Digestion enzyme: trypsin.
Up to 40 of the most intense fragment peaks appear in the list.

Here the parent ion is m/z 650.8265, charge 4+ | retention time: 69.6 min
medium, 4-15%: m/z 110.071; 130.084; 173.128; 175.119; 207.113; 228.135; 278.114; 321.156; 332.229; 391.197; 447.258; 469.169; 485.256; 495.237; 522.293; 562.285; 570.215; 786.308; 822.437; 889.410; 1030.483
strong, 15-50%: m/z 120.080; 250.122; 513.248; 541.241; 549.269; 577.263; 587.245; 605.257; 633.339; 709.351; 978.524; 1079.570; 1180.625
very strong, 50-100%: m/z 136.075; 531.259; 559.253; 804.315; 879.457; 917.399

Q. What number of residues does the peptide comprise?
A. Its length is 23 residues.

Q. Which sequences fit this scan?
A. SFTHDTDILNYLTTVGLFDDGKK
Est. probability: 99%
Could also be: none in contention

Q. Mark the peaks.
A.
ion	m/z
imm. H	110.07
imm. F	120.08
y_1-NH3	130.08
imm. Y	136.08
a_2	207.11
internal LN	228.14
internal NY	278.11
y_3	332.23
internal LNY	391.20
y_4	447.26
internal HDTD	469.17
y_5	562.29
y_6	709.35
b_7-H2O	786.31
b_7	804.32
y_7	822.44
y_8	879.46
a_8	889.41
b_8	917.40
y_9	978.52
b_9	1030.48
y_10	1079.57
y_11	1180.63

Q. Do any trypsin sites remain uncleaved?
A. The missed-cleavage count is 1, with no cut after K22.

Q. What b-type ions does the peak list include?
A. b7, b8 and b9.

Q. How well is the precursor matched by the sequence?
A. The theoretical value, m/z 650.8274, yields a relative error of -1.4 ppm.